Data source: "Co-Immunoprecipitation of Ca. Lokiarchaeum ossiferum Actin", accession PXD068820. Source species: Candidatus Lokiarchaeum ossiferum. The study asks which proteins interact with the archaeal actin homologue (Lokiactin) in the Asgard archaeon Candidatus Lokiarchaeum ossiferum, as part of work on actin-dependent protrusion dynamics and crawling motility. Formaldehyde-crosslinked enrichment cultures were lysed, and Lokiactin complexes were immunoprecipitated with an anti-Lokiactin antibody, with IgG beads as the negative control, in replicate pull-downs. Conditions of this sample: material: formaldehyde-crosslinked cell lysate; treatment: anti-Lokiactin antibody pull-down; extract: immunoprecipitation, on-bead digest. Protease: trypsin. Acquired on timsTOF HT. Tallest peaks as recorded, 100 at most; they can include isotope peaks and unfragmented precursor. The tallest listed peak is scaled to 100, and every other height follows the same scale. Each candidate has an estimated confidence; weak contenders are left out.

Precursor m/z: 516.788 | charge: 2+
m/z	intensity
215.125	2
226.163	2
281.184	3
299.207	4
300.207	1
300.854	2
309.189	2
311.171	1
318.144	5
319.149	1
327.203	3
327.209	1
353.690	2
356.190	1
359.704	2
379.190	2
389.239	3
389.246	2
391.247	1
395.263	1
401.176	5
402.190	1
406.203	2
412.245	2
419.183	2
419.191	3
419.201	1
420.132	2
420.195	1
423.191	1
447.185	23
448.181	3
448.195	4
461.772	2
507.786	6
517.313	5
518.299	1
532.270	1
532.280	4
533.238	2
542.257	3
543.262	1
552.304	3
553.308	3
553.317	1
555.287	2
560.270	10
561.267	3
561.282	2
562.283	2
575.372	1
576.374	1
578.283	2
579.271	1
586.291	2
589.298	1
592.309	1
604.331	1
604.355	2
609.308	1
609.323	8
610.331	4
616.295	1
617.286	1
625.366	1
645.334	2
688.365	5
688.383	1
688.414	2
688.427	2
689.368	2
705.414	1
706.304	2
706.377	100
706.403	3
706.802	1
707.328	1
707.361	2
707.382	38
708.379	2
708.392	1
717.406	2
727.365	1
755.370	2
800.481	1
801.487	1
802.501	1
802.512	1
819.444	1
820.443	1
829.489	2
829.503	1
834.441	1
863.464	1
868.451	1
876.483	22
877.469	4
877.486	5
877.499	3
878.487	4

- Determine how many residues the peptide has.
  10 residues.

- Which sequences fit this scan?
  GVGIPGYELK
Reliability: confident
Also possible: nothing close

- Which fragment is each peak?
  389.239 y3
552.304 y4
609.323 y5
706.377 y6
353.690 y6(2+)
876.483 y8
327.203 b4
688.365 y6-H2O
309.189 b4-H2O
755.370 b8-H2O
868.451 b9-H2O
299.207 a4
507.786 precursor-H2O(2+)
318.144 internal PGY
447.185 internal PGYE
560.270 internal PGYEL
319.149 internal PGY isotope
610.331 y5 isotope
877.486 y8 isotope
878.487 y8 2nd isotope

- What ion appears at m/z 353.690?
  Identity of m/z 353.690: y6(2+) - the last 6 residues (PGYELK), charge 2+.

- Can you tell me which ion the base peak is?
  You are looking at y6 at m/z 706.377, which corresponds to the last 6 residues (PGYELK), charge 1+.